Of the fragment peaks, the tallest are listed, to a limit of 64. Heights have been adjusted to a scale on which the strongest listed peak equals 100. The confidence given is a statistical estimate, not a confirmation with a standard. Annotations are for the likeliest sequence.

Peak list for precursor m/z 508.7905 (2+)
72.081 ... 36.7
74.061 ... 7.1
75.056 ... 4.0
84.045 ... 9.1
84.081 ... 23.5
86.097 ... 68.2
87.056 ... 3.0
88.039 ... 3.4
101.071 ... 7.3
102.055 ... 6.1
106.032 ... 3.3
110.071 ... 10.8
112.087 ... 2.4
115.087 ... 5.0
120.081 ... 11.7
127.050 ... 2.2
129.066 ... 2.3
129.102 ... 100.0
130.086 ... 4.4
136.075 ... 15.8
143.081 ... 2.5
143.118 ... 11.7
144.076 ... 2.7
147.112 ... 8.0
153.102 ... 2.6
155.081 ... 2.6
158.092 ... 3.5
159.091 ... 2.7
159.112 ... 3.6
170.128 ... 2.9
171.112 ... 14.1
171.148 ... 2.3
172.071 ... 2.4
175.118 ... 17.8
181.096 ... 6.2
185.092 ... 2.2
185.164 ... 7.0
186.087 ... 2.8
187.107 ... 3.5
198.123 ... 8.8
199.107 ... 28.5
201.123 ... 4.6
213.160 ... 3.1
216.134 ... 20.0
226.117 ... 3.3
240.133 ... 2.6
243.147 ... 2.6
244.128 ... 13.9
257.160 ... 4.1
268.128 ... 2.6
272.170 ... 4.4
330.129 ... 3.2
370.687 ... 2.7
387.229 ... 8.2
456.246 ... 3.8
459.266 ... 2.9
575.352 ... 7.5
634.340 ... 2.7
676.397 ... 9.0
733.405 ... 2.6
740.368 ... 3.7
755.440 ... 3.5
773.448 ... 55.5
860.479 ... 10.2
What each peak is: 175.118 -> y1, 575.352 -> y5, 676.397 -> y6, 773.448 -> y7, 387.229 -> y7++, 860.479 -> y8, 244.128 -> b2, 158.092 -> y1-NH3, 755.440 -> y7-H2O, 226.117 -> b2-H2O, 129.102 -> a1, 216.134 -> a2, 171.112 -> int PT-CO, 181.096 -> int PT-H2O, 185.092 -> int SP, 199.107 -> int PT, 201.123 -> int SL, 72.081 -> immonium V, 74.061 -> immonium T, 86.097 -> immonium L/I, 112.087 -> immonium R-NH3
First choice: [Carbamidomethyl]-VSPTSSLLR
Confidence: very likely, 85%
Competing matches: -
Modifications: carbamidomethylation on the N-terminus
Elemental formula: C43H77N13O15
Monoisotopic mass: 1015.5662 Da
Error: +0.2 ppm
Intensity explained: 66%
Bonds covered: 5 of 8
Source protein: cytochrome-b5 reductase (PTTT1_LOCUS42549, A0A8J9TCR6)
Position in protein: 42-50
Species: Phaeodactylum tricornutum
Precursor neutral mass: 1015.566 Da
Stretches of unproven order: S5-L8

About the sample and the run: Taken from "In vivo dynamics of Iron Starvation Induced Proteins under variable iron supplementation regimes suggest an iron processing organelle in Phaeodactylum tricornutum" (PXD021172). The sample under study is from Phaeodactylum tricornutum. Sample conditions: material: cells. Proteolytic enzyme: trypsin. Spectrometer: Q Exactive Plus.